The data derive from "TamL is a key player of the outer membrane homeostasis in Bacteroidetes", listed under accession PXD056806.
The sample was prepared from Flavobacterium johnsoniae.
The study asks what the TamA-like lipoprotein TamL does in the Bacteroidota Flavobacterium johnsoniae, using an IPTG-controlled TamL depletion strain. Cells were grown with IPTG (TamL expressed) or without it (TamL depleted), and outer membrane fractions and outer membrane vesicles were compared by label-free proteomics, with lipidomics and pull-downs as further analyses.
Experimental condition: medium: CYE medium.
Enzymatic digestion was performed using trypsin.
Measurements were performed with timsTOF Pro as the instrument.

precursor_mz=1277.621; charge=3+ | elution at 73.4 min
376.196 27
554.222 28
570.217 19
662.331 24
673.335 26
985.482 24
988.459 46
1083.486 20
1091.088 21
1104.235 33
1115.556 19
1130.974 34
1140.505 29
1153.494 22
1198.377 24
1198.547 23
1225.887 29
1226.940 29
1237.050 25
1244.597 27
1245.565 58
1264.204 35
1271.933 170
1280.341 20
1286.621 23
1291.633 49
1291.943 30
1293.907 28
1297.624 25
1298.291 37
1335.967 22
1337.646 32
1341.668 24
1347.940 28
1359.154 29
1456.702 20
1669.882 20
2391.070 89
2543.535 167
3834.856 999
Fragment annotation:
376.196 y4
662.331 y7 +AQS
2391.070 y24
1245.565 y25^2 +V
1115.556 b11
1091.088 b21^2
1130.974 y23-17^2
1237.050 y25-17^2
1271.933 p-17^3
Peptide matches:
  GVKAIGQSNEMLIVIDGMPINNGNNTNDGTTAQSSGGR (prob. 0.60)